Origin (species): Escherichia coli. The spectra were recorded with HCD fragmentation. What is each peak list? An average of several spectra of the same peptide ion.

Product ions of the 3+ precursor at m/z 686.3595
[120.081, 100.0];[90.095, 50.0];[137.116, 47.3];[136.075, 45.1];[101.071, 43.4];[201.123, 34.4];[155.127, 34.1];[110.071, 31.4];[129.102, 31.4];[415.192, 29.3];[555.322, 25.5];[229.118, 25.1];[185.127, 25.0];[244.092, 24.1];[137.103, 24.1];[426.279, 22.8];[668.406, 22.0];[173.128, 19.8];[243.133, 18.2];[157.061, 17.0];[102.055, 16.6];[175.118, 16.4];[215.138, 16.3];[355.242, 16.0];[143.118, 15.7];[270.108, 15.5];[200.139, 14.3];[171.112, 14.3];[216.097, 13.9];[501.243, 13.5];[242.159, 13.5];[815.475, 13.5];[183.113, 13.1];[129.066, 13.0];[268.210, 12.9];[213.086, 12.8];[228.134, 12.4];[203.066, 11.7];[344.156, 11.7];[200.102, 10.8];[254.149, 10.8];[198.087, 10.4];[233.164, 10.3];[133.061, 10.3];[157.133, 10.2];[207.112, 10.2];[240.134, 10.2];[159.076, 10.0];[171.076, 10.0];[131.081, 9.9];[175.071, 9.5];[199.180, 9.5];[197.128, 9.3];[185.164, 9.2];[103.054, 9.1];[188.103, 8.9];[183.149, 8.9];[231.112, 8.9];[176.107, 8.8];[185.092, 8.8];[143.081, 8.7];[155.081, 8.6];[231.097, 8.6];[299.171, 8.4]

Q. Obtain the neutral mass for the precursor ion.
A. Using (m/z − 1.00728) × 3, the mass is 2056.057 Da.

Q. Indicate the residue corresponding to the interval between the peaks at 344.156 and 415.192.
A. Peak-to-peak difference 71.036; matches alanine (A), residue mass 71.037.

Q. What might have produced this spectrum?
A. NTQAVLDGSLDQFIEASLK(+8) (firm, 99%)

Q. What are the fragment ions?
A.
* 101.071 = Q immonium
* 102.055 = E immonium
* 120.081 = F immonium
* 137.116 = y1-H2O
* 155.127 = y1
* 188.103 = a2
* 198.087 = b2-H2O
* 216.097 = b2
* 268.210 = y2
* 299.171 = int(QAV)
* 344.156 = b3
* 355.242 = y3
* 415.192 = b4
* 426.279 = y4
* 555.322 = y5
* 668.406 = y6
* 815.475 = y7